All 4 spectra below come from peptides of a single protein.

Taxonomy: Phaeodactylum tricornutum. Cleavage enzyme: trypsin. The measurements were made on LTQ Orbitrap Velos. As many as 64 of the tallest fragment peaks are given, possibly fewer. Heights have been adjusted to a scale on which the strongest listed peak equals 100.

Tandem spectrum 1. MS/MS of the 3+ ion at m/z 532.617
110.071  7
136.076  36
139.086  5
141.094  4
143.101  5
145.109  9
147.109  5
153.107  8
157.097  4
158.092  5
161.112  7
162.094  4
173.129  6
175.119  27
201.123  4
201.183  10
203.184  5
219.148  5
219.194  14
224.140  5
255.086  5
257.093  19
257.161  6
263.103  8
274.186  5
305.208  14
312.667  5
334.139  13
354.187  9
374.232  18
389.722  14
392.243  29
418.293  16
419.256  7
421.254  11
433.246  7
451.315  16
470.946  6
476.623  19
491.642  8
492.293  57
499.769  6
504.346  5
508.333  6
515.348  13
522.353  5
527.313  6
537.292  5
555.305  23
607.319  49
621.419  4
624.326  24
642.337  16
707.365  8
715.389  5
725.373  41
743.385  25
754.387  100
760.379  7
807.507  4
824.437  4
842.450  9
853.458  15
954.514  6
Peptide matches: {"[iTRAQ8plex]-SYSTVFDAFVR": "very strong, 99%"}
Peak annotations: y1 175.12 | y2 274.19 | y3 421.25 | y4 492.29 | y5 607.32 | y6 754.39 | y7 853.46 | b1 392.24 | b2 555.31 | b3 642.34 | b4 743.39 | b5 842.45 | y1-NH3 158.09 | y2-NH3 257.16 | b2-H2O 537.29 | b3-H2O 624.33 | b4-H2O 725.37 | b5-H2O 824.44 | a2 527.31 | a4 715.39 | internal TV-CO 173.13 | internal TV 201.12 | internal FD 263.10 | internal FDA 334.14 | imm(Y) 136.08

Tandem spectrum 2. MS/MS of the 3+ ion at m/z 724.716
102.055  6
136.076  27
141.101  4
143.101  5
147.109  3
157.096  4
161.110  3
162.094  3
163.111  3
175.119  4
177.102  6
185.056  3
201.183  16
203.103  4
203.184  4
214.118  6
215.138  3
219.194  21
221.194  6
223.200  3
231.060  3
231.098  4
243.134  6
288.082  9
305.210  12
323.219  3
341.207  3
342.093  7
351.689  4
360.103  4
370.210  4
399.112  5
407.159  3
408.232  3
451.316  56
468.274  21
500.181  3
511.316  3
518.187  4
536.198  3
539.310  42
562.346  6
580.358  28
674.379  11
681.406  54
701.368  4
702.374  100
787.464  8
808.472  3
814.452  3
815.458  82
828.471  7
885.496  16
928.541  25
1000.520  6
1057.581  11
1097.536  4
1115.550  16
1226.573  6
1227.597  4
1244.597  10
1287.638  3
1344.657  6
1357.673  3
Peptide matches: {"[iTRAQ8plex]-YAYIIEN[Deamidated]DGFTEK[iTRAQ8plex]": "very strong, 99%"}
Peak annotations: y1 451.32 | y2 580.36 | y3 681.41 | y3^2 341.21 | y4 828.47 | y5 885.50 | y6 1000.52 | y7 1115.55 | y8 1244.60 | y9 1357.67 | b1 468.27 | b2 539.31 | b3 702.37 | b4 815.46 | b5 928.54 | b6 1057.58 | b8 1287.64 | b9 1344.66 | y2-H2O 562.35 | y7-H2O 1097.54 | y8-H2O 1226.57 | a2 511.32 | a3 674.38 | a4 787.46 | internal TE-CO 203.10 | internal IE-CO 215.14 | internal N[Deamidated]D 231.06 | internal TE 231.10 | internal IE 243.13 | internal N[Deamidated]DG 288.08 | internal EN[Deamidated]D-H2O 342.09 | internal EN[Deamidated]D 360.10 | imm(E) 102.06 | imm(Y) 136.08 | tag ion 305.21

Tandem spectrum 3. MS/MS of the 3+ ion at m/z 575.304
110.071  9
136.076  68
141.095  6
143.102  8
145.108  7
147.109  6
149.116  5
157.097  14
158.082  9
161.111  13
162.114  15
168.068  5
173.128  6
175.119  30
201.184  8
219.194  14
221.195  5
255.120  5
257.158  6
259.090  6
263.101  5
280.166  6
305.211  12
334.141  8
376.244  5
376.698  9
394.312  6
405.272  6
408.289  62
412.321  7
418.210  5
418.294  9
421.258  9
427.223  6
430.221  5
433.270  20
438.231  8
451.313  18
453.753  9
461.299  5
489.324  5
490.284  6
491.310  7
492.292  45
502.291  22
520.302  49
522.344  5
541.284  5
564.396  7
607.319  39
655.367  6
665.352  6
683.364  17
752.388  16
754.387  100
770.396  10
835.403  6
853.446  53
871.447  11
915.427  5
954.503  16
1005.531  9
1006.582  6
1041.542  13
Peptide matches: {"[iTRAQ8plex]-GASYSTVFDAFVR": "very strong, 99%"}
Peak annotations: y1 175.12 | y3 421.26 | y4 492.29 | y5 607.32 | y6 754.39 | y7 853.45 | y8 954.50 | y9 1041.54 | b2 433.27 | b3 520.30 | b4 683.36 | b5 770.40 | b6 871.45 | y2-NH3 257.16 | b3-H2O 502.29 | b4-H2O 665.35 | b5-H2O 752.39 | a2 405.27 | a4 655.37 | internal FD 263.10 | internal FDA 334.14 | imm(Y) 136.08 | tag ion 305.21

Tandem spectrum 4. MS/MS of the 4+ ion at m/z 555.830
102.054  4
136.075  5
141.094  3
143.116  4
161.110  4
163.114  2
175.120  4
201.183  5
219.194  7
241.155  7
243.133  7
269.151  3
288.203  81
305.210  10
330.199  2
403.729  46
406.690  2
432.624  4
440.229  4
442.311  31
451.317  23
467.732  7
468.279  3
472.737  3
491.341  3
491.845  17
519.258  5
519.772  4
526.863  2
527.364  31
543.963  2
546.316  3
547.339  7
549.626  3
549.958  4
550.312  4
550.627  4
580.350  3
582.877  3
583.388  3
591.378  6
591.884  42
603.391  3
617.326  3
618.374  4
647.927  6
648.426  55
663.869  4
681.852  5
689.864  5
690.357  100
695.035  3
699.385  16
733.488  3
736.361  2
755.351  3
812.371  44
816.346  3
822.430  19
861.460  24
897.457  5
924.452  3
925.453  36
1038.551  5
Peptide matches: {"[iTRAQ8plex]-YGDDGILQ[Deamidated]AVK[iTRAQ8plex]K[iTRAQ8plex]": "very strong, 98%"}
Peak annotations: y1 451.32 | y2^2 442.31 | y3^2 491.85 | y4^2 527.36 | y5^2 591.88 | y6^2 648.43 | y6^3 432.62 | y8^2 733.49 | b1 468.28 | b4 755.35 | b5 812.37 | b6 925.45 | b7 1038.55 | a6 897.46 | imm(Y) 136.08 | tag ion 305.21

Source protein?
Iron starvation induced protein (ISIP2A, B7FYL2).

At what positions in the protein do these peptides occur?
YGDDGILQAVKK (246-257), YAYIIENDGFTEK (391-403), GASYSTVFDAFVR (441-453), SYSTVFDAFVR (443-453).

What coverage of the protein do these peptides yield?
The coverage comes to 38 of 537 residues, or 7%.